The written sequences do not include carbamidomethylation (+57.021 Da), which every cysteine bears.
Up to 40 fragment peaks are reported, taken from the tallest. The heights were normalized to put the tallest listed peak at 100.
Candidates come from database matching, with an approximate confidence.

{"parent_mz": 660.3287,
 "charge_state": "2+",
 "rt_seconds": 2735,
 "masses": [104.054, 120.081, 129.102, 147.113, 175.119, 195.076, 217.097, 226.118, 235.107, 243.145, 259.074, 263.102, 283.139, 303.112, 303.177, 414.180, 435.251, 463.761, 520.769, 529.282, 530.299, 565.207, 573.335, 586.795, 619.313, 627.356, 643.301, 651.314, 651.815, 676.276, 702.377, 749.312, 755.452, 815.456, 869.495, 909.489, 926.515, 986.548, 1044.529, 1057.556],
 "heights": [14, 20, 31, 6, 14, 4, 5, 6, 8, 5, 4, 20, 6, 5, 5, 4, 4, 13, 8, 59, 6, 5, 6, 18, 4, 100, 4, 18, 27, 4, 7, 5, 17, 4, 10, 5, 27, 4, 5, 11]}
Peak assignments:
- y1, 175.119
- y2, 303.177
- y4, 530.299
- y5, 627.356
- y6, 755.452
- y7, 869.495
- y7^2, 435.251
- y8, 926.515
- y8^2, 463.761
- y9, 1057.556
- y9^2, 529.282
- y10^2, 586.795
- b2, 263.102
- b5, 565.207
- y8-NH3, 909.489
- y9-NH3^2, 520.769
- b6-NH3, 676.276
- a2, 235.107
- precursor-NH3^2, 651.815
- internal NK, 243.145
- internal MGN, 303.112
- M immonium, 104.054
- F immonium, 120.081
Candidate: FDMGNKPNLQR
Conf.: secure, 99%
Mods: none
Chemical formula: C56H90N18O17S
Calculated mass: 1318.6452 Da
Precursor mass error: -1.8 ppm
Bond coverage: 9 of 10
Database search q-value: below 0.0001
Order taken from the database: N8-L9
Probable second peptide in the scan: QM[Oxidation]DNLEANLQK, 2+, precursor 660.31. Ions: y1 147.113, y5 573.335, y6 702.377, y7 815.456, y9 1044.529

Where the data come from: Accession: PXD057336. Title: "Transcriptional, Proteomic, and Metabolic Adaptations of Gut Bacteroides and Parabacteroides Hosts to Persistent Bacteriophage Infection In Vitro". The peptides result from digestion with trypsin. Mass spectrometer: Orbitrap Exploris 480. Fragmentation method: HCD.